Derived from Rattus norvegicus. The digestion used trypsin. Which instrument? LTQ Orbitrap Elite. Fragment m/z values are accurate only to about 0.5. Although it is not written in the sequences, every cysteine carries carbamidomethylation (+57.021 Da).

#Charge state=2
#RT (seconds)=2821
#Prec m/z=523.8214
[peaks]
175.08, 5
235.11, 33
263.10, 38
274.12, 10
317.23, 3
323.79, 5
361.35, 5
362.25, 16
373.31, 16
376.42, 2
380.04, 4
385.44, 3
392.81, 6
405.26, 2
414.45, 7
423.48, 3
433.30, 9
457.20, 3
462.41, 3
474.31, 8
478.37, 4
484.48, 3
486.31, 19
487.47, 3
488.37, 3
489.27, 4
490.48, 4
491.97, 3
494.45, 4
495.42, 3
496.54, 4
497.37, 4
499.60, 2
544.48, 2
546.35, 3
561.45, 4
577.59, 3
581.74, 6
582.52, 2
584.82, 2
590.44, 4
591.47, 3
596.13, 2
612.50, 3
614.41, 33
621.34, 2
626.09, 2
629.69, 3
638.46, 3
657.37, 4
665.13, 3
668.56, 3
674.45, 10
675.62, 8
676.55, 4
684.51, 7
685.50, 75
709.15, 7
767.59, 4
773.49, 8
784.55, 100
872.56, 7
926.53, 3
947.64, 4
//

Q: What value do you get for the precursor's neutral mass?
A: 1045.628 Da, where the mass equals 2 times (m/z − 1.00728).

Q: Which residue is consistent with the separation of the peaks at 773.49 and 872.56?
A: The difference is 99.07, which corresponds to valine (V), residue mass 99.07.

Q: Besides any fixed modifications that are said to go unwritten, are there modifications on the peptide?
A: No, none.

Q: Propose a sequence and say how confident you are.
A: VYVAQLVVR (99%)

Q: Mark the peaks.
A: 175.08 [y_1], 235.11 [a_2], 263.10 [b_2], 274.12 [y_2], 362.25 [b_3], 373.31 [y_3], 405.26 [a_4], 433.30 [b_4], 486.31 [y_4], 487.47 [y_4 iso1], 561.45 [b_5], 614.41 [y_5], 657.37 [b_6-NH3], 674.45 [b_6], 685.50 [y_6], 767.59 [y_7-NH3], 773.49 [b_7], 784.55 [y_7], 872.56 [b_8], 947.64 [y_8]

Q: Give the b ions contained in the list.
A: b2, b3, b4, b5, b6, b7 and b8.

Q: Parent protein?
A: Gap junction gamma-2 protein (Gjc2, Q80XF7), residues 211 to 219 (not unique: other genes encoding it, 1).

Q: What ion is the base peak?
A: m/z 784.55 is identified as y_7, representing the last 7 residues (VAQLVVR), charge 1+.